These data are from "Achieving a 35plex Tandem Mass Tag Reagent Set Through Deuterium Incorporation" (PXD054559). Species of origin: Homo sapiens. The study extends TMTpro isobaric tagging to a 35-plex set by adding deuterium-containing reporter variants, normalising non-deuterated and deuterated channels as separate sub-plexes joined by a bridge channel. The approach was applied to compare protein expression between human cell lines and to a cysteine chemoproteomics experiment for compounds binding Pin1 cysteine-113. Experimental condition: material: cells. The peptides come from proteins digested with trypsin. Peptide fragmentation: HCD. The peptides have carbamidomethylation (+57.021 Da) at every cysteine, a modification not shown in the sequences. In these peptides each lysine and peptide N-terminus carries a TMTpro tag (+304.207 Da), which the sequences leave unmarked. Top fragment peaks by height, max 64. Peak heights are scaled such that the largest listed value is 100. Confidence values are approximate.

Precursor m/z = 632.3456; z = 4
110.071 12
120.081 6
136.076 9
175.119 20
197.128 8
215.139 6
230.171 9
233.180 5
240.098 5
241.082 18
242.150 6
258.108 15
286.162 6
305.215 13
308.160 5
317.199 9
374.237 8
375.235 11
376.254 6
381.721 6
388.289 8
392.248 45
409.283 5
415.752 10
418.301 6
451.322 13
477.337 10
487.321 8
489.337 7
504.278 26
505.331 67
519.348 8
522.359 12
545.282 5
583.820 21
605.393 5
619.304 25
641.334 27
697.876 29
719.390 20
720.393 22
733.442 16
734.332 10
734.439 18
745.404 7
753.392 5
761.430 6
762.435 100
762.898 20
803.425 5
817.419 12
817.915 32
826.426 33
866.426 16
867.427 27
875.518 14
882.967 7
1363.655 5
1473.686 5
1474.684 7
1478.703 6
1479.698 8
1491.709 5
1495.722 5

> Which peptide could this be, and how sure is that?
* SIQEIQELDKDDESLR, probability 99%

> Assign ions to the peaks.
175.119 -> y1, 240.098 -> QE-H2O internal, 242.150 -> IQ internal, 258.108 -> QE internal, 305.215 -> whole tag, 375.235 -> y3, 392.248 -> b1, 477.337 -> a2, 487.321 -> b2-H2O, 504.278 -> y4, 505.331 -> b2, 583.820 -> y7++, 605.393 -> a3, 619.304 -> y5, 641.334 -> y8++, 697.876 -> y9++, 734.332 -> y6, 734.439 -> a4, 745.404 -> b4-NH3, 753.392 -> y10-H2O++, 762.435 -> b4, 817.419 -> y11-H2O++, 817.915 -> y11-NH3++, 826.426 -> y11++, 875.518 -> b5, 882.967 -> y12++